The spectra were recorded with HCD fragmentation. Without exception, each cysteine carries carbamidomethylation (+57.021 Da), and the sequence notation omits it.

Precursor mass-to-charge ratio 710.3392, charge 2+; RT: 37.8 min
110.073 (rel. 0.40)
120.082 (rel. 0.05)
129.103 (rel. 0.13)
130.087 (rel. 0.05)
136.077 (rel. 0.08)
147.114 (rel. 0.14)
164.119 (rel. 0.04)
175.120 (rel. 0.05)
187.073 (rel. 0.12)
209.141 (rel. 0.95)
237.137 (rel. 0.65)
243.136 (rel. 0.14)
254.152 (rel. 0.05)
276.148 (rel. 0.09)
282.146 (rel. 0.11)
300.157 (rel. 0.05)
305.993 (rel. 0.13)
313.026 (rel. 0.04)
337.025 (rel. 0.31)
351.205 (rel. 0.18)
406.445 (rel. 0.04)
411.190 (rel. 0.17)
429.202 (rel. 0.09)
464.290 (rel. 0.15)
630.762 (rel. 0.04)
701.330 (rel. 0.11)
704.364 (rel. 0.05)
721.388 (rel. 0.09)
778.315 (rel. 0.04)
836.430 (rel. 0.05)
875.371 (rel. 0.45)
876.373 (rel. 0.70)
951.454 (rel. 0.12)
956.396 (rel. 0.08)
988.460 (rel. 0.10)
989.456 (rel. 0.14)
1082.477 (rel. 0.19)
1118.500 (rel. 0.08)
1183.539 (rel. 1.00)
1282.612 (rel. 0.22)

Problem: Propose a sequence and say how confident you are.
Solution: HVTMDDQELGFK
Posterior probability: 99%

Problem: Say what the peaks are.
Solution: imm. H at 110.073 | imm. F at 120.082 | y1-H2O at 129.103 | y1-NH3 at 130.087 | y1 at 147.114 | a2 at 209.141 | b2 at 237.137 | int EL at 243.136 | int ELG-H2O at 282.146 | int ELG at 300.157 | y3 at 351.205 | y4 at 464.290 | precursor-H2O(2+) at 701.330 | y6-NH3 at 704.364 | y6 at 721.388 | y7 at 836.430 | y8 at 951.454 | b8 at 956.396 | y9 at 1082.477 | y10 at 1183.539 | y11 at 1282.612

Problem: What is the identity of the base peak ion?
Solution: The peak at m/z 1183.539 is y10: the last 10 residues (TMDDQELGFK), charge 1+.

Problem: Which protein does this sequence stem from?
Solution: Spermatogenesis-associated protein 13 (SPATA13, Q96N96), residues 158 to 169; the same sequence is also encoded elsewhere (other genes: 1).

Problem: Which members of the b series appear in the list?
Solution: b2 and b8.